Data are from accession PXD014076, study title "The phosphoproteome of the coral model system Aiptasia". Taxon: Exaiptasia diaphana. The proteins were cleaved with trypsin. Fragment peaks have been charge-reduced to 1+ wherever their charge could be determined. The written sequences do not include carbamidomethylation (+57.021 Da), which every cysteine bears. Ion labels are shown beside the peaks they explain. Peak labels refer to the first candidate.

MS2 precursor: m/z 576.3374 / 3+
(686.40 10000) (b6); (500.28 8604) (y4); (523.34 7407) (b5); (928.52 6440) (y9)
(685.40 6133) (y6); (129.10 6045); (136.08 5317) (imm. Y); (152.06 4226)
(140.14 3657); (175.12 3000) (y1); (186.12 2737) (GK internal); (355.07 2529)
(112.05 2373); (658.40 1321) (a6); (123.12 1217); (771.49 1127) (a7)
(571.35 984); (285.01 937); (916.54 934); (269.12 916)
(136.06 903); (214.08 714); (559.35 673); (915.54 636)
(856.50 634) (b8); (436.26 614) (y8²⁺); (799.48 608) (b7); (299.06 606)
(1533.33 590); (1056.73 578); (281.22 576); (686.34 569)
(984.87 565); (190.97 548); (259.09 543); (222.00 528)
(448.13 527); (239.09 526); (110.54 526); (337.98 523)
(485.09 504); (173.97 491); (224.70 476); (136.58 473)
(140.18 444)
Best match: RPAVVYIGSVGKPVER
Probability correct: 0.90
Formula: C78H131N23O21; Calculated monoisotopic mass: 1725.9890 Da; Mass error: +0.8 ppm; Share of listed intensity explained: 60%; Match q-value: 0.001